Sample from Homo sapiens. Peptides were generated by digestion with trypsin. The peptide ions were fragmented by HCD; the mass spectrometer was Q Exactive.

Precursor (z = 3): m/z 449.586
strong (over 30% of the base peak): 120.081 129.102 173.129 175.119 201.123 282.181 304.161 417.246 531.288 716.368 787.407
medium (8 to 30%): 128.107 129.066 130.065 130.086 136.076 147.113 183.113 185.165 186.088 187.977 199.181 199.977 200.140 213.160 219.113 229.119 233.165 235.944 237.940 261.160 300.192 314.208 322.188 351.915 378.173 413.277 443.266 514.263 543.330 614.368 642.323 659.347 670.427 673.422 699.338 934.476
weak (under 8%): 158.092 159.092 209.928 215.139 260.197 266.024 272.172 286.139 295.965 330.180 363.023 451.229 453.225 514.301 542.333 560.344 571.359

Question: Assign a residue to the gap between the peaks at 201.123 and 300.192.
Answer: The step is 99.069; valine (V) has residue mass 99.068 and matches it.

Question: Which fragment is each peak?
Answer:
immonium F 120.081
int(AG) 129.066
y1-NH3 158.092
a2 173.129
y1 175.119
b2-H2O 183.113
int(VL-CO) 185.165
int(GQ) 186.088
b2 201.123
int(VL) 213.160
int(FA) 219.113
int(LF-CO) 233.165
int(LF) 261.160
b3-H2O 282.181
b3 300.192
y2 304.161
int(TVL) 314.208
y5++ 330.180
b4 413.277
y3 417.246
y4-NH3 514.263
y4 531.288
b5-H2O 542.333
b5 560.344
y5-NH3 642.323
y5 659.347
y6-NH3 699.338
y6 716.368
y7 787.407
y8 934.476

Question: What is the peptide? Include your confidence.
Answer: VTVLFAGQNIER, probability 99%